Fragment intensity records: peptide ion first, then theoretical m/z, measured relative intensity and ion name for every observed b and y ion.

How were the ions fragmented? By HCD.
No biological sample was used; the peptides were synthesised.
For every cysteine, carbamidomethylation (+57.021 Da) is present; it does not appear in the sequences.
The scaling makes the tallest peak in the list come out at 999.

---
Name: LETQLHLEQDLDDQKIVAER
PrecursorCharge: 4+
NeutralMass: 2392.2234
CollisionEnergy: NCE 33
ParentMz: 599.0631
masses: [587.35, 474.27, 243.13, 717.71, 175.12, 904.96, 836.43, 375.20, 779.89, 603.64, 479.77, 593.82, 1073.56, 722.38, 843.50, 641.34, 961.50, 760.72, 422.26, 958.53, 651.34, 304.16]
heights: [999, 755, 480, 454, 396, 354, 311, 286, 215, 196, 187, 185, 182, 176, 158, 158, 156, 152, 130, 70, 59, 53]
ann: ["y5", "y4", "b2", "y18³⁺", "y1", "y15²⁺", "y14²⁺", "y3", "y13²⁺", "y15³⁺", "y8²⁺", "y10²⁺", "y9", "b6", "y7", "y16³⁺", "y16²⁺", "y19³⁺", "y7²⁺", "y8", "y11²⁺", "y2"]

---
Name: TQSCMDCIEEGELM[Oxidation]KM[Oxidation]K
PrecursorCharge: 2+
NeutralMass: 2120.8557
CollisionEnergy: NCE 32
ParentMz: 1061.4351
masses: [230.11, 914.86, 946.88, 1126.51, 868.43, 294.15, 422.24, 317.15, 723.24, 569.28, 903.37, 1399.63, 477.18, 682.36]
heights: [999, 903, 831, 426, 398, 389, 379, 317, 310, 161, 128, 127, 116, 98]
ann: ["b2", "b15²⁺", "y15²⁺", "y9", "y7", "y2", "y3", "b3", "b6", "y4", "y14²⁺", "y11", "b4", "y5"]

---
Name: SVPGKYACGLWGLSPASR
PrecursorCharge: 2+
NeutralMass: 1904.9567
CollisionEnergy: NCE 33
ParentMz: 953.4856
masses: [860.44, 1203.59, 1274.63, 517.27, 873.46, 1437.69, 1043.56, 687.38, 430.24, 783.40, 175.12, 811.91, 986.54, 630.36, 632.34, 1719.86, 1622.81, 703.38, 262.15]
heights: [999, 330, 328, 284, 274, 252, 223, 223, 140, 92, 72, 57, 52, 51, 45, 25, 24, 19, 14]
ann: ["y16²⁺", "y11", "y12", "y5", "y8", "y13", "y10", "y7", "y4", "y14²⁺", "y1", "y15²⁺", "y9", "y6", "b6", "y16", "y15", "b7", "y2"]

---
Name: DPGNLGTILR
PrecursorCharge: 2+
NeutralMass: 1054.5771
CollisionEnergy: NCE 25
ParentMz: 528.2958
masses: [559.36, 497.24, 672.44, 470.78, 384.15, 843.50, 786.48, 213.09, 502.33, 270.11, 401.29, 288.20, 175.12, 554.26, 655.30, 768.39, 881.47, 422.26, 336.72, 940.56]
heights: [999, 387, 380, 346, 303, 261, 165, 153, 116, 101, 89, 87, 75, 41, 25, 19, 15, 14, 7, 5]
ann: ["y5", "b5", "y6", "y9²⁺", "b4", "y8", "y7", "b2", "y4", "b3", "y3", "y2", "y1", "b6", "b7", "b8", "b9", "y8²⁺", "y6²⁺", "y9"]

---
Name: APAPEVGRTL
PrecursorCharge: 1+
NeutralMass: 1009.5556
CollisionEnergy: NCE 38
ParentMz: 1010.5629
masses: [545.34, 169.10, 771.44, 778.42, 240.13, 466.23, 565.30, 446.27, 879.47, 233.15, 842.47, 939.53, 337.19]
heights: [999, 696, 644, 470, 449, 395, 369, 337, 260, 169, 165, 121, 120]
ann: ["y5", "b2", "y7", "b8", "b3", "b5", "b6", "y4", "b9", "y2", "y8", "y9", "b4"]

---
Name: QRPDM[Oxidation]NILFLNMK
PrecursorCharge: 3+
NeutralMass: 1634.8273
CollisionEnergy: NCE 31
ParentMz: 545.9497
masses: [765.43, 652.35, 758.33, 505.28, 497.25, 147.11, 644.28, 392.20, 379.67, 285.17, 322.64, 436.21, 278.15]
heights: [999, 788, 770, 392, 342, 325, 286, 280, 258, 236, 97, 73, 71]
ann: ["y6", "y5", "b6", "y4", "b4", "y1", "b5", "y3", "b6²⁺", "b2", "b5²⁺", "b7²⁺", "y2"]

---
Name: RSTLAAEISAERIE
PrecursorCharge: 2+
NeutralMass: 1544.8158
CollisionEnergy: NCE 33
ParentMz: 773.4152
masses: [643.35, 148.06, 699.89, 417.25, 817.44, 261.14, 1088.56, 1017.52, 1129.58, 1389.72]
heights: [999, 550, 354, 283, 220, 168, 148, 134, 130, 122]
ann: ["b12²⁺", "y1", "b13²⁺", "y3", "y7", "y2", "y10", "y9", "b11", "y13"]

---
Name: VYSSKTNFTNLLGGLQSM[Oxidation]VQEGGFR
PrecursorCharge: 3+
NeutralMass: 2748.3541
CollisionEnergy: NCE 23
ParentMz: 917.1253
masses: [1026.47, 628.32, 1154.53, 1381.65, 693.33, 436.23, 565.27, 691.33, 571.78, 792.40, 741.88, 939.44, 577.77, 862.45, 263.14, 747.87, 1255.63, 1142.55, 684.86, 798.43, 1368.72, 662.82, 1324.63, 634.31, 927.46, 175.12, 804.41, 1494.74, 1244.12, 379.21, 513.74, 979.49, 713.37, 1157.57, 861.44, 780.39, 1267.61, 1482.76, 1425.74, 322.19, 905.97, 1029.02, 1595.84, 1093.04, 1093.05, 350.17, 666.35, 514.76, 470.22]
heights: [999, 657, 607, 593, 582, 499, 404, 397, 394, 372, 289, 271, 264, 258, 234, 233, 211, 204, 195, 190, 185, 181, 173, 171, 165, 156, 145, 144, 134, 125, 124, 122, 113, 103, 95, 92, 91, 83, 83, 83, 79, 76, 75, 73, 73, 58, 48, 32, 29]
ann: ["y9", "b11²⁺", "y10", "y13", "y6", "y4", "y5", "y13²⁺", "b10²⁺", "y7", "b14²⁺", "y8", "y10²⁺", "b16²⁺", "b2", "y14²⁺", "b11", "b10", "b12²⁺", "b15²⁺", "b12", "y12²⁺", "y12", "y11²⁺", "b8", "y1", "y15²⁺", "y14", "y23²⁺", "y3", "y9²⁺", "b18²⁺", "b13²⁺", "b21²⁺", "y16²⁺", "b7", "y11", "b14", "b13", "y2", "b17²⁺", "b19²⁺", "b15", "y20²⁺", "b20²⁺", "b3", "b6", "b9²⁺", "y8²⁺"]

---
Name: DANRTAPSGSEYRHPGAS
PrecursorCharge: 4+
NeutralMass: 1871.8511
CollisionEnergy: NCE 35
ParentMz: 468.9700
masses: [622.79, 331.16, 629.30, 574.26, 558.26, 415.53, 457.22, 187.07, 530.74, 562.94, 279.64, 106.05, 306.15, 394.20, 787.38, 1147.51, 315.15, 1060.48, 624.32, 177.09, 229.11, 458.72, 916.43, 234.11, 586.62, 566.26, 502.23, 439.21, 703.33, 363.68, 658.30, 1003.46, 589.94, 479.22]
heights: [999, 875, 527, 486, 450, 394, 219, 208, 198, 166, 153, 149, 102, 85, 85, 84, 82, 81, 80, 77, 71, 55, 49, 35, 34, 33, 33, 31, 22, 22, 20, 19, 14, 12]
ann: ["y12²⁺", "y4", "b6", "y11²⁺", "b5", "y12³⁺", "b4", "b2", "y10²⁺", "y16³⁺", "b5²⁺", "y1", "y8³⁺", "y7²⁺", "y7", "y11", "b6²⁺", "y10", "y6", "y2", "b4²⁺", "y8²⁺", "y8", "y3", "y17³⁺", "b16³⁺", "y9²⁺", "y13³⁺", "b13²⁺", "b7²⁺", "y13²⁺", "y9", "b17³⁺", "b10²⁺"]

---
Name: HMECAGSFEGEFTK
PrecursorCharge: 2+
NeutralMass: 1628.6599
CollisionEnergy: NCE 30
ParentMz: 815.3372
masses: [269.11, 1361.57, 1235.45, 1001.46, 1232.53, 581.29, 1492.61, 248.16, 395.23, 147.11, 1072.49, 1049.38, 558.18, 710.34, 773.27, 857.40, 629.22, 398.15, 1382.51, 920.34, 686.24, 524.27, 742.28, 618.23]
heights: [999, 761, 353, 337, 336, 325, 323, 311, 281, 268, 253, 187, 179, 156, 155, 148, 141, 138, 114, 101, 99, 36, 32, 26]
ann: ["b2", "y12", "b11", "y9", "y11", "y5", "y13", "y2", "y3", "y1", "y10", "b9", "b4", "y6", "b7", "y7", "b5", "b3", "b12", "b8", "b6", "y4", "b13²⁺", "b11²⁺"]

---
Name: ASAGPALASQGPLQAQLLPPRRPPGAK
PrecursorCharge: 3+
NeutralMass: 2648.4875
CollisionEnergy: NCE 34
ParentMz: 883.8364
masses: [1041.60, 1006.08, 898.54, 1098.14, 962.57, 870.03, 1182.19, 1133.66, 469.28, 975.58, 384.19, 700.93, 568.31, 147.11, 159.08, 488.30, 455.22, 287.14]
heights: [999, 837, 581, 338, 239, 227, 136, 128, 114, 56, 53, 51, 51, 51, 49, 47, 40, 35]
ann: ["y20²⁺", "y19²⁺", "y17²⁺", "y21²⁺", "y18²⁺", "y16²⁺", "y23²⁺", "y22²⁺", "y5", "y9", "b5", "y13²⁺", "b7", "y1", "b2", "y9²⁺", "b6", "b4"]

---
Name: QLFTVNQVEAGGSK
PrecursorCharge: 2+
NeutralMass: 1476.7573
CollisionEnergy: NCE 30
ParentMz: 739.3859
masses: [889.44, 1236.62, 242.15, 1089.55, 988.51, 548.27, 647.34, 419.22, 348.19, 389.22, 775.39, 147.11, 618.81, 234.14, 490.27, 291.17, 1349.71, 494.76]
heights: [999, 690, 469, 465, 416, 398, 299, 281, 238, 220, 192, 118, 76, 71, 68, 60, 49, 48]
ann: ["y9", "y12", "b2", "y11", "y10", "y6", "y7", "y5", "y4", "b3", "y8", "y1", "y12²⁺", "y2", "b4", "y3", "y13", "y10²⁺"]

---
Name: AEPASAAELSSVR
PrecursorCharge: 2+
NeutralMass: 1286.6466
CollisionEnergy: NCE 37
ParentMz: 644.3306
masses: [919.48, 761.42, 990.52, 1087.57, 832.45, 690.38, 561.34, 448.25, 201.09, 175.12, 544.29, 361.22, 527.25, 298.14, 274.19, 456.21, 369.18, 598.28]
heights: [999, 548, 523, 376, 360, 318, 303, 162, 158, 131, 113, 59, 50, 40, 22, 15, 8, 7]
ann: ["y9", "y7", "y10", "y11", "y8", "y6", "y5", "y4", "b2", "y1", "y11²⁺", "y3", "b6", "b3", "y2", "b5", "b4", "b7"]

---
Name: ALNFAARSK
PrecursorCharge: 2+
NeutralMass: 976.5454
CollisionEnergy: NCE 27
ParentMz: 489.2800
masses: [793.43, 397.22, 532.32, 679.39, 185.13, 299.17, 453.76, 461.28, 446.24, 390.25, 340.20, 234.14, 517.28, 831.45, 744.42, 147.11]
heights: [999, 915, 634, 560, 397, 331, 286, 273, 97, 58, 54, 48, 43, 39, 37, 31]
ann: ["y7", "y7²⁺", "y5", "y6", "b2", "b3", "y8²⁺", "y4", "b4", "y3", "y6²⁺", "y2", "b5", "b8", "b7", "y1"]